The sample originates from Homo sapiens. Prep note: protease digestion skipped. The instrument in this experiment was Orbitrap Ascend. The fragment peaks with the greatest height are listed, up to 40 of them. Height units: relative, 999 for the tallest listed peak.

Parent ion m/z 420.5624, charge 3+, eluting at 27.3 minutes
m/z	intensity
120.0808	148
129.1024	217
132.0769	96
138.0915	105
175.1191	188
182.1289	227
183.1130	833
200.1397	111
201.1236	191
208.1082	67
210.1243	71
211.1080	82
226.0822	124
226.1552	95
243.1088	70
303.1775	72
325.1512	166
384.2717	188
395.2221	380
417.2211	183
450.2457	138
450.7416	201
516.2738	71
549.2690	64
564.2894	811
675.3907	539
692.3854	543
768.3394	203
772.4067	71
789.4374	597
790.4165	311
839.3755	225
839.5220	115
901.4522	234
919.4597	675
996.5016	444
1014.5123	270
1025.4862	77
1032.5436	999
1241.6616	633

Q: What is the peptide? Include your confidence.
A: QVIEDSTGVRR [99%]

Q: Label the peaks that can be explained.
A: 175.12 (y1) | 675.39 (y6) | 790.42 (y7) | 919.46 (y8) | 1032.54 (y9) | 772.41 (y7-H2O) | 901.45 (y8-H2O) | 210.12 (b2-H2O) | 211.11 (b2-NH3) | 200.14 (a2)

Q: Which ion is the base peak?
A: The ion observed at m/z 1032.5436 is y9. It represents the last 9 residues (IEDSTGVRR), charge 1+.

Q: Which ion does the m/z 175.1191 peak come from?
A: The peak at m/z 175.1191 is assigned to y1, which represents the last residue (R), charge 1+.

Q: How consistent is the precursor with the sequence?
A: Since the calculated m/z is 420.5616, the error works out to +1.9 ppm.